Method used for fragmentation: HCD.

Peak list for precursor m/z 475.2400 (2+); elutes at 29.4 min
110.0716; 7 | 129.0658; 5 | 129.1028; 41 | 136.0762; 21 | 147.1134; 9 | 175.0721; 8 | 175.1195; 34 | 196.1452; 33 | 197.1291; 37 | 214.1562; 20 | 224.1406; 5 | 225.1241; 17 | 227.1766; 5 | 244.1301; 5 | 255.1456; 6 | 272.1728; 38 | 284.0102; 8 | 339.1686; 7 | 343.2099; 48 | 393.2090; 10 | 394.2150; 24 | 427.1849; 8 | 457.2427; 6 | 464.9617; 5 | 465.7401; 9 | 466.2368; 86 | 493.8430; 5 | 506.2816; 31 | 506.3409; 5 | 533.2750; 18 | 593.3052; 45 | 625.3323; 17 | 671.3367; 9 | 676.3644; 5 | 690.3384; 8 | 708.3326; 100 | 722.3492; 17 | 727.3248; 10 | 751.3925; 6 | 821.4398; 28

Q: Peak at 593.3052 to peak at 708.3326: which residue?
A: gap=115.0274; residue=aspartate (D); residue mass=115.0269

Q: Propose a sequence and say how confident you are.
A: QLDSYAPR
Assignment confidence: 0.90

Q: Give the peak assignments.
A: Imm-Y 136.0762, y1 175.1195, a2 214.1562, b2-H2O 224.1406, b2-NH3 225.1241, y2-NH3 255.1456, y2 272.1728, b3-H2O 339.1686, y3 343.2099, b4-NH3 427.1849, p-H2O(2+) 466.2368, y5 593.3052, y6 708.3326

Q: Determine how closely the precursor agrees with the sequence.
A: Expected m/z 475.2405; deviation -1.1 ppm.